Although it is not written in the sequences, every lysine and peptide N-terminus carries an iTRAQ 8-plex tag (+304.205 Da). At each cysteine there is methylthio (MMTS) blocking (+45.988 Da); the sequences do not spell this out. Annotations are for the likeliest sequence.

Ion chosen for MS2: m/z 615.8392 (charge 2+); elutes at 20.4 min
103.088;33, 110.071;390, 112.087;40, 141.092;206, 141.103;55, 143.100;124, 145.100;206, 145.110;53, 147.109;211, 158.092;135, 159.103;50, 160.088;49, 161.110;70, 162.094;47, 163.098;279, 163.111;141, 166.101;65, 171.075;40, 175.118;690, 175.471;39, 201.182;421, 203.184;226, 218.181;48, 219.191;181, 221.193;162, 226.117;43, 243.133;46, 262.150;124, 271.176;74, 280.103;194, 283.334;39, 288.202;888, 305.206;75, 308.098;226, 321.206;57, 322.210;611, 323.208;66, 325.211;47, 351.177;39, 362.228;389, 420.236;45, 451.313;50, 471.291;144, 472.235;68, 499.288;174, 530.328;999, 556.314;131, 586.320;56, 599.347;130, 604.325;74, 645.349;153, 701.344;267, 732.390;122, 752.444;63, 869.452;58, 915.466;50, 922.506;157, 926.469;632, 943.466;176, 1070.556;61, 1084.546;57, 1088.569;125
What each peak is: {"110.07": "imm(H)", "112.09": "imm(R-NH3)", "158.09": "y1-NH3", "175.12": "y1", "243.13": "int. LE", "271.18": "y2-NH3", "288.20": "y2", "351.18": "b4++", "362.23": "b1", "471.29": "a2", "472.24": "b6++", "499.29": "b2", "530.33": "y4", "586.32": "b3", "645.35": "y5", "701.34": "b4", "732.39": "y6", "869.45": "y7", "926.47": "b6-NH3", "943.47": "b6"}
Rank 1: GHSN[Deamidated]LEIR (firm, 99%)
Modified residues: deamidation on N4
Theoretical neutral mass: 1229.6671 Da
Error: -2.6 ppm
Backbone bonds with an ion: 6 of 7
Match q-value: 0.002
Order not fixed by the main ion series: L5-E6

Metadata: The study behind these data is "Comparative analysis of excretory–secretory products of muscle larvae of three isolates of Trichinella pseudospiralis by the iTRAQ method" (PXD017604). Sampled organism(s): Trichinella pseudospiralis. ES proteins digested enzymatically, labelled with iTRAQ (113/117 USA, 114/118 AUS, 115/119 RUS), pooled and fractionated; LC-MS/MS on Q Exactive. The sample: material: excretory-secretory products of muscle larvae; time: muscle larva stage; isolates mixed: USA, Australia, Russia (2 channels each). For digestion, trypsin was used. MS instrument: Q Exactive.